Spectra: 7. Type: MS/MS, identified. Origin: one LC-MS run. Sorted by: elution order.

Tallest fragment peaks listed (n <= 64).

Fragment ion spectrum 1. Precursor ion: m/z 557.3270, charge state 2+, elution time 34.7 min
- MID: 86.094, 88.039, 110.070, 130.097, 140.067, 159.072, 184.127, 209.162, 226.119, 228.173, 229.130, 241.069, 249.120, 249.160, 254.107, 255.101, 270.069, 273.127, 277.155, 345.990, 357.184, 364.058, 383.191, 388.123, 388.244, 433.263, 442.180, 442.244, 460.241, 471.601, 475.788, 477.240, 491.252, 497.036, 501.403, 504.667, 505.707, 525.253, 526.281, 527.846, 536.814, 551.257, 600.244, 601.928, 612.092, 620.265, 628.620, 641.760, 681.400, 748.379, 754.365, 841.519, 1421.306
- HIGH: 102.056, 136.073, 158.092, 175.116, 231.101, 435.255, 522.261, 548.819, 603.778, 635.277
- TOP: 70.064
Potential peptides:
- YLRPLPGAAR (strong, 90%)
Elemental formula: C51H84N16O12; Theoretical neutral mass: 1112.6455 Da; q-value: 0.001
Ion assignments:
70.064	Imm-P
86.094	Imm-L/I
158.092	y1-17
175.116	y1
226.119	PGA internal
229.130	y2-17
249.160	a2
277.155	b2
357.184	y4-17
433.263	b3
548.819	parent-17^2
681.400	y7

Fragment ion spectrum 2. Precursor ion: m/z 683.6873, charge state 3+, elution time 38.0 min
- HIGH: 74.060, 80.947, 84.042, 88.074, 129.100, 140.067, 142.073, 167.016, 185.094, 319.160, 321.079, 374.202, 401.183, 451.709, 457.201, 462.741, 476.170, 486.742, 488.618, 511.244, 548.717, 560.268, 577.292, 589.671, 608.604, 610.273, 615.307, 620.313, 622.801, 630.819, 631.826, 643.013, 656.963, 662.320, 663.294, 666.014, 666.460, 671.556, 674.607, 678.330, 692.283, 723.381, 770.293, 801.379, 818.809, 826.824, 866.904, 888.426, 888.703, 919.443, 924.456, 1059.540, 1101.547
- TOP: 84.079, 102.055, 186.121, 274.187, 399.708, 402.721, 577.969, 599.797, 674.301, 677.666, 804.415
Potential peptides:
- TTDRIETLEADGKTDEVR (strong, 90%)
Elemental formula: C83H141N25O35; Theoretical neutral mass: 2048.0022 Da; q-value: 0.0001
Ion assignments:
74.060	a1
102.055	Imm-E
185.094	b2-18
274.187	y2
374.202	y6^2
402.721	y7^2
451.709	y8-17^2
457.201	b4-17
486.742	y9-18^2
560.268	y10^2
577.969	y15^3
677.666	parent-18^3
804.415	y7
888.426	b16^2
919.443	y8
1059.540	b9

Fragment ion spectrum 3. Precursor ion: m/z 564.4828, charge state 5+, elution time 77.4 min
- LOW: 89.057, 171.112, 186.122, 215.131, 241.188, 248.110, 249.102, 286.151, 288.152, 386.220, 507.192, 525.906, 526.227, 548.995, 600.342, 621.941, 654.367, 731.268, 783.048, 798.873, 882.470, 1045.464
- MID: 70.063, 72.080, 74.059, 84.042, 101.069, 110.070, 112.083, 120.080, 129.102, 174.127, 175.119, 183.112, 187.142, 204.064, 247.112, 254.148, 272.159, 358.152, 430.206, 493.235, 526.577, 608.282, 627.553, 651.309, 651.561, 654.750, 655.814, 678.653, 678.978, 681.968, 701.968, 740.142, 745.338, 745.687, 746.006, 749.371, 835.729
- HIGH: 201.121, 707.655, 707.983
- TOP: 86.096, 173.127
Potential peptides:
- TVLGTLLSGNEHHVDSLADDHFEGVR (strong, 90%)
Elemental formula: C121H188N36O42; Theoretical neutral mass: 2817.3682 Da; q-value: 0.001
Ion assignments:
72.080	Imm-V
74.059	a1
86.096	Imm-L/I
110.070	Imm-H
120.080	Imm-F
171.112	LG internal
173.127	a2
175.119	y1
183.112	b2-18
201.121	b2
254.148	LGT-18 internal
272.159	LGT internal
430.206	y7^2
678.653	y18^3
707.655	y19^3
745.338	y20^3
783.048	y21^3
798.873	y14^2
835.729	y23^3
1045.464	y9

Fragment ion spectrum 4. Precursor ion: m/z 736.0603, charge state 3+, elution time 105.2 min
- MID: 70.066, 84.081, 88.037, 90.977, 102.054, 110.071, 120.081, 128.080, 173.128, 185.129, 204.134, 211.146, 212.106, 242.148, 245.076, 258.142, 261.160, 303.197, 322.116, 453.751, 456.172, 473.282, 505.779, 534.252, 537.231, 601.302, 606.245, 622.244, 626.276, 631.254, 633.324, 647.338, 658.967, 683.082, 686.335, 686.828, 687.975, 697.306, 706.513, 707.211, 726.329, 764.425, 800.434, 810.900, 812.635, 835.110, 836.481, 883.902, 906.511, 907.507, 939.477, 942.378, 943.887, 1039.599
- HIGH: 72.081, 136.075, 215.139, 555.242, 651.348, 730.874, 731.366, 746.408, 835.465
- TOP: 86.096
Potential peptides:
- LFESGLVPGGDEVAALEYIAR (strong, 90%)
Elemental formula: C100H156N24O32; Theoretical neutral mass: 2205.1317 Da; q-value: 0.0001
Ion assignments:
70.066	Imm-P
72.081	Imm-V
86.096	Imm-L/I
102.054	Imm-E
120.081	Imm-F
136.075	Imm-Y
242.148	VAA internal
261.160	b2
453.751	y8^2
456.172	PGGDE internal
534.252	b5
555.242	PGGDEV internal
633.324	y5-18
647.338	b6
651.348	y5
730.874	y14^2
746.408	b7
764.425	y6
835.465	y7
906.511	y8
939.477	b10-18

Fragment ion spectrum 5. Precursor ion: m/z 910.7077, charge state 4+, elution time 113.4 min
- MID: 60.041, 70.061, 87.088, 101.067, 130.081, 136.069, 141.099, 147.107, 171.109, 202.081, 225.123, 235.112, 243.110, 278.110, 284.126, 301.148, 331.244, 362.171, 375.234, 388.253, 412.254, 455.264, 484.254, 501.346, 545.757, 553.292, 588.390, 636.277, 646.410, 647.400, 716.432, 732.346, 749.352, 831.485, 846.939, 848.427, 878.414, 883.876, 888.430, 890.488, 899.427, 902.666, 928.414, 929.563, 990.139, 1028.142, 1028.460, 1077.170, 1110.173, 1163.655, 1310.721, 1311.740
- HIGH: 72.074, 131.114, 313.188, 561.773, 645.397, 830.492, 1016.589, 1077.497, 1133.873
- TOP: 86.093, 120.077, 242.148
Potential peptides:
- YNSAAELVNQIQTEGQNSPADVFFSVNAGSLGALK (strong, 90%)
Elemental formula: C159H247N43O55; Theoretical neutral mass: 3638.7853 Da; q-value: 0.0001
Ion assignments:
278.110	b2
388.253	y4
501.346	y5
636.277	b6
645.397	y7
716.432	y8
749.352	b7
830.492	y9
846.939	y17^2
848.427	b8
890.488	y18^2
929.563	y10
1016.589	y11
1163.655	y12
1310.721	y13

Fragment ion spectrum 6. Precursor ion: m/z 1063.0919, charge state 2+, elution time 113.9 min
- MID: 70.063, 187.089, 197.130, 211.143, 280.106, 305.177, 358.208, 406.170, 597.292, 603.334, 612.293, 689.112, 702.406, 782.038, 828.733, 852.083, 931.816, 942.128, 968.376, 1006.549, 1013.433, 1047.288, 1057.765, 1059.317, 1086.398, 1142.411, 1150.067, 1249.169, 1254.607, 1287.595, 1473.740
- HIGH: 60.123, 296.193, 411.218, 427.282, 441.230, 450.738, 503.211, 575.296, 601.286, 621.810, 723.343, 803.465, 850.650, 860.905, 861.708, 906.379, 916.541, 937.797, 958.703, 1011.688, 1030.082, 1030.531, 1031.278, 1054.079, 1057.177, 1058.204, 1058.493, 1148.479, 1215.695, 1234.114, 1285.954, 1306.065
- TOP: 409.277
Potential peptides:
- IPVVDGDTIEGIITVTDVIR (strong, 90%)
Elemental formula: C94H161N23O32; Theoretical neutral mass: 2124.1678 Da; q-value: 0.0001
Ion assignments:
70.063	Imm-P
211.143	b2
409.277	b4
603.334	y5
702.406	y6
803.465	y7
916.541	y8
1006.549	y19^2
1054.079	parent-18^2
1215.695	y11

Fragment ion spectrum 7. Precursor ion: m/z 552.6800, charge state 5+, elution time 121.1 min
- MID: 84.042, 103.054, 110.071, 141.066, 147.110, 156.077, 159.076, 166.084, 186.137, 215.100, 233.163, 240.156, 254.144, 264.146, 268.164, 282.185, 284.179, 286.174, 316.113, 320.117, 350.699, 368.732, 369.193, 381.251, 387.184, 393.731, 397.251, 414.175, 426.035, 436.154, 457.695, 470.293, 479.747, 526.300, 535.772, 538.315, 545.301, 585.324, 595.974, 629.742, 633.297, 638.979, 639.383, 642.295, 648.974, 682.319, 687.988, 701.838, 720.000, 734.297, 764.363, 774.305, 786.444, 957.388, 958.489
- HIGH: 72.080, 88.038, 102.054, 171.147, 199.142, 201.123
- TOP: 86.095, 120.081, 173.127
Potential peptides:
- VVSLADIFEHVEGEEFGDFIELHK (very strong, 99%)
Elemental formula: C127H187N29O40; Theoretical neutral mass: 2758.3490 Da; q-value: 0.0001
Ion assignments:
72.080	Imm-V
86.095	Imm-L/I
88.038	Imm-D
102.054	Imm-E
110.071	Imm-H
120.081	Imm-F
147.110	y1
171.147	a2
173.127	SL-28 internal
199.142	b2
201.123	SL internal
268.164	b3-18
286.174	b3
316.113	EGE internal
369.193	y9^3
381.251	b4-18
387.184	SLAD internal
393.731	y6^2
397.251	y3
414.175	FEH internal
470.293	b5
479.747	y8^2
526.300	y4
585.324	b6
638.979	y16^3
639.383	y5
682.319	y11^2
687.988	y17^3
701.838	y12-18^2
786.444	y6
958.489	y8

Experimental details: The sample was prepared from Haloferax mediterranei ATCC 33500. Conditions of this sample: strain: R-4 (ATCC 33500); material: membrane fraction (detergent micelles); genotype: wild type; treatment: anaerobic with 50 mM nitrate (denitrifying); time: 6 days anaerobic incubation; medium: 20% salt water with 0.5% yeast extract; extract: Triton X-100 solubilised membrane proteins; method: reversed-phase peptide LC, positive ESI QTOF, Auto MS/MS. Peptides were produced with trypsin as the protease. Fragmentation was carried out by CID.